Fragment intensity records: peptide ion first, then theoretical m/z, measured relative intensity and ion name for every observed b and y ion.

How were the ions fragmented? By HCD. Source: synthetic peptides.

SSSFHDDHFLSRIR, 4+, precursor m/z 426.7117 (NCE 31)
432.558 1000 y(10)+++,
579.804 748 y(9)++,
464.777 657 y(7)++,
648.334 572 y(10)++,
522.291 304 y(8)++,
481.581 229 y(11)+++,
396.248 223 y(6)++,
510.592 194 y(12)+++,
539.602 193 y(13)+++,
175.119 183 y(1),
175.071 181 b(2),
721.868 94 y(11)++,
310.187 61 y(7)+++,
322.714 56 y(5)++,
348.530 49 y(8)+++,
791.489 25 y(6),
288.203 24 y(2),
386.872 22 y(9)+++

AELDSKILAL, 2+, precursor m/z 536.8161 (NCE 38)
201.087 1000 b(2),
132.102 420 y(1),
203.139 298 y(2),
757.409 123 b(7),
759.461 72 y(7),
644.434 66 y(6),
644.325 58 b(6),
314.171 55 b(3),
429.198 54 b(4),
516.230 49 b(5),
870.493 39 b(8),
872.545 29 y(8),
316.223 17 y(3),
429.307 11 y(4),
941.530 9 b(9)

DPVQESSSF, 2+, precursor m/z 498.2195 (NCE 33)
166.086 1000 y(1),
253.118 203 y(2),
569.257 137 b(5),
440.214 98 b(4),
312.155 83 b(3),
213.087 80 b(2),
656.289 42 b(6),
830.353 17 b(8),
743.321 16 b(7)

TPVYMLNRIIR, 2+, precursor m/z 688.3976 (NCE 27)
175.119 1000 y(1),
1201.676 449 b(10),
637.874 349 y(10)++,
298.176 210 b(3),
199.108 129 b(2),
461.239 107 b(4),
601.342 90 b(10)++,
544.800 71 b(9)++,
592.280 70 b(5),
401.287 66 y(3),
1088.592 62 b(9),
288.203 61 y(2),
488.258 56 b(8)++,
539.813 49 y(8)++,
975.508 44 b(8),
589.347 40 y(9)++,
1078.619 39 y(8),
784.515 37 y(6),
915.556 28 y(7),
705.364 24 b(6)

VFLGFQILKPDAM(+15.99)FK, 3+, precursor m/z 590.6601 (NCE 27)
762.418 1000 y(13)++,
705.876 414 y(12)++,
247.144 310 b(2),
835.952 240 y(14)++,
724.333 99 y(6),
677.365 59 y(11)++,
852.428 56 y(7),
603.831 52 y(10)++,
965.512 52 y(8),
512.254 39 y(4),
147.113 30 y(1),
294.181 22 y(2),
362.670 20 y(6)++,
1078.597 20 y(9),
360.228 19 b(3),
539.802 14 y(9)++,
426.718 14 y(7)++

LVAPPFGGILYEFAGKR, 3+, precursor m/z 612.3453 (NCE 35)
776.420 1000 y(14)++,
213.160 582 b(2),
727.893 449 y(13)++,
578.341 202 y(5),
870.447 188 y(7),
983.531 178 y(8),
175.119 176 y(1),
1454.779 163 y(13),
682.392 132 b(7),
707.383 122 y(6),
284.197 120 b(3),
1210.658 103 y(11),
431.272 94 y(4),
811.938 94 y(15)++,
679.367 90 y(12)++,
360.235 83 y(3),
605.833 74 y(11)++,
1357.726 48 y(12),
1153.636 38 y(10),
492.269 32 y(8)++,
435.727 27 y(7)++,
289.674 24 y(5)++,
216.140 16 y(4)++

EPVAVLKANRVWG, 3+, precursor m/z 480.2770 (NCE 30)
557.330 1000 y(10)++,
702.368 533 y(6),
472.277 512 y(8)++,
521.811 370 y(9)++,
415.735 353 y(7)++,
606.864 352 y(11)++,
830.463 273 y(7),
943.547 139 y(8),
631.331 123 y(5),
262.119 78 y(2),
655.391 36 y(12)++,
517.288 22 y(4),
1042.616 20 y(9),
361.187 15 y(3)

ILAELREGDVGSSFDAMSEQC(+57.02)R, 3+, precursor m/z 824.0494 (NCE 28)
679.283 1000 y(5),
1122.486 908 y(20)++,
996.387 774 y(8),
810.323 650 y(6),
881.360 599 y(7),
227.175 440 b(2),
592.251 303 y(4),
1096.600 271 b(10),
463.208 213 y(3),
1143.456 204 y(9),
795.394 189 b(15)++,
1179.028 180 y(21)++,
1153.621 177 b(11),
1327.685 160 b(13),
1230.488 155 y(10),
175.119 152 y(1),
1086.968 151 y(19)++,
1240.653 123 b(12),
335.150 120 y(2),
1473.610 94 y(13),
1022.447 93 y(18)++,
1374.541 90 y(12),
298.213 74 b(3),
405.665 72 y(6)++,
427.255 70 b(4),
1589.781 69 b(15)

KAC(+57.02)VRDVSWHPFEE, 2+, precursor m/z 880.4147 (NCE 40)
521.224 1000 y(4),
1102.546 830 b(9),
730.366 656 b(6),
1239.605 637 b(10),
620.306 476 b(10)++,
424.171 454 y(3),
916.467 415 b(8),
148.060 336 y(1),
615.340 319 b(5),
829.435 225 b(7),
459.238 151 b(4),
668.833 144 b(11)++,
360.170 105 b(3),
458.737 89 b(8)++,
200.139 66 b(2)

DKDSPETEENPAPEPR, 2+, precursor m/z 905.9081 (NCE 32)
1365.628 1000 y(12),
666.357 813 y(6),
272.172 807 y(2),
498.267 646 y(4),
359.156 606 b(3),
446.188 409 b(4),
780.400 366 y(7),
1452.660 327 y(13),
1139.533 316 y(10),
1567.687 292 y(14),
909.442 267 y(8),
244.129 263 b(2),
1038.485 208 y(9),
848.395 200 y(15)++,
1145.459 168 b(10),
1268.575 122 y(11),
1313.549 114 b(12),
1539.645 110 b(14),
683.318 109 y(12)++,
569.304 102 y(5),
672.284 86 b(6),
726.834 77 y(13)++,
1031.416 72 b(9),
902.374 70 b(8),
175.119 57 y(1),
773.331 35 b(7),
401.214 29 y(3),
543.241 26 b(5)

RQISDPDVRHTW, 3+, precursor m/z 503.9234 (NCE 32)
600.310 1000 b(5),
455.730 446 y(7)++,
349.690 237 y(5)++,
812.390 236 b(7),
456.233 190 b(8)++,
813.400 147 y(6),
602.813 125 b(10)++,
306.145 110 y(2),
205.097 109 y(1),
534.283 101 b(9)++,
698.373 89 y(5),
599.305 49 y(4),
653.337 44 b(11)++,
285.167 35 b(2),
398.251 32 b(3),
910.453 32 y(7),
485.283 29 b(4),
911.458 23 b(8),
443.204 16 y(3),
407.204 9 y(6)++,
243.145 8 b(4)++,
1067.559 5 b(9),
300.156 4 y(4)++,
300.659 2 b(5)++,
1112.512 2 y(9),
697.363 2 b(6),
349.185 2 b(6)++

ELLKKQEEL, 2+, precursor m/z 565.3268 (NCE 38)
243.134 1000 b(2),
774.436 458 y(6),
646.341 382 y(5),
132.102 350 y(1),
887.520 289 y(7),
499.779 161 b(8)++,
444.263 138 y(7)++,
869.509 133 b(7),
387.721 99 y(6)++,
500.806 88 y(8)++,
740.466 76 b(6),
435.258 60 b(7)++,
518.246 48 y(4),
356.218 48 b(3),
612.408 45 b(5),
998.552 39 b(8),
484.313 26 b(4)